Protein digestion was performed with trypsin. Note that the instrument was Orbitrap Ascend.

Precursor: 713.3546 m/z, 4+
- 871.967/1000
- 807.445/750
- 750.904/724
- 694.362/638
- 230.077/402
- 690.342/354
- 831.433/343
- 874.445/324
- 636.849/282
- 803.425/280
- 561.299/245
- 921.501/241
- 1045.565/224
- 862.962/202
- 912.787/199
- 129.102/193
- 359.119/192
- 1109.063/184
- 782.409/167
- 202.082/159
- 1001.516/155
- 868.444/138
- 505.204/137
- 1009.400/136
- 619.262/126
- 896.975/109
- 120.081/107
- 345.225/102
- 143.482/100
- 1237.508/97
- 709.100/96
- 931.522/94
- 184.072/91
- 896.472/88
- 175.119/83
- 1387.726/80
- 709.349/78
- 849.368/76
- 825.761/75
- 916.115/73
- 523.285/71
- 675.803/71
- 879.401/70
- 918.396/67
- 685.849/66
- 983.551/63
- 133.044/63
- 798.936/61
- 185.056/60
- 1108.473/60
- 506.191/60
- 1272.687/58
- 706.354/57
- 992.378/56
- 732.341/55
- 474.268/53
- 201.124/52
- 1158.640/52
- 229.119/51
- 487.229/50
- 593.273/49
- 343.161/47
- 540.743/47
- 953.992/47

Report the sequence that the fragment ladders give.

The precursor ion at m/z 713.3546 carries charge 4+, so its neutral mass is 2849.389 Da.

y ions in order from the C-terminus, measured from water plus a proton (19.018):
y1 175.119: +156.101 = R
y3 345.225: +170.106 = a gap that fits A + V, or G + L/I (order open)
y4 474.268: +129.043 = E
y5 561.299: +87.031 = S
y6 690.342: +129.043 = E
y7 803.425: +113.083 = L/I
y8 931.522: +128.097 = K
y9 1045.565: +114.043 = N
y10 1158.640: +113.075 = L/I
y11 1272.687: +114.047 = N
y12 1387.726: +115.039 = D
Beyond the last y ion, up to the whole peptide (MH+): 1462.67 = a stretch that the mass alone does not identify

Reading from the N-terminal end, the b series starts at a proton (1.007):
b2 230.077: +229.070 = a gap that fits D + N (order open)
b3 359.119: +129.042 = E
b4 506.191: +147.072 = F
b? 849.368: +343.177 = a stretch that the mass alone does not identify
b? 1009.400: +160.032 = C(+57.02)
b? 1108.473: +99.073 = V
b? 1237.508: +129.035 = E

Given the precursor mass, the b ion at 1237.508 and the y ion at 1387.726 break bonds that are 226.17 apart: tentatively L/I + L/I

These steps get as far as <gap 229.070>EF<gap 343.177>C(+57.02)VE<gap 226.17>DNLNKLESE<gap 170.106>R, leaving the gaps open. Leu and Ile weigh the same, so both are written L.

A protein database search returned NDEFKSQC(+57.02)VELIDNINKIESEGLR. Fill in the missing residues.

229.070: ND, 229.070 by calculation
343.177: KSQ, 343.186 by calculation
226.17: LI, 226.168 by calculation
170.106: GL, 170.106 by calculation
The whole peptide comes to 2849.387 Da, against 2849.389 measured.

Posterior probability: 0.99
Fragment assignments: 871.967 is y15++, 807.445 is y14++, 750.904 is y13++, 694.362 is y12++, 230.077 is b2, 690.342 is y6, 831.433 is y21+++, 874.445 is y22+++, 636.849 is y11++, 803.425 is y7, 561.299 is y5, 921.501 is y16++, 1045.565 is y9, 862.962 is y15-H2O++, 912.787 is y23+++, 359.119 is b3, 1109.063 is y19++, 782.409 is y20+++, 202.082 is a2, 1001.516 is y17++, 505.204 is b8++, 1009.400 is b8, 619.262 is b10++, 120.081 is Imm-F, 345.225 is y3, 1237.508 is b10, 709.100 is p-NH3++++, 931.522 is y8, 175.119 is y1, 1387.726 is y12, 709.349 is p-NH3++++ isotope, 849.368 is b7, 523.285 is y9++, 675.803 is b11++, 685.849 is y12-NH3++, 133.044 is Imm-C(cam), 798.936 is y14-NH3++, 1108.473 is b9, 506.191 is b4, 1272.687 is y11, 992.378 is b8-NH3, 732.341 is b12++, 474.268 is y4, 201.124 is int(VE-CO), 1158.640 is y10, 229.119 is int(VE), 343.161 is int(IDN)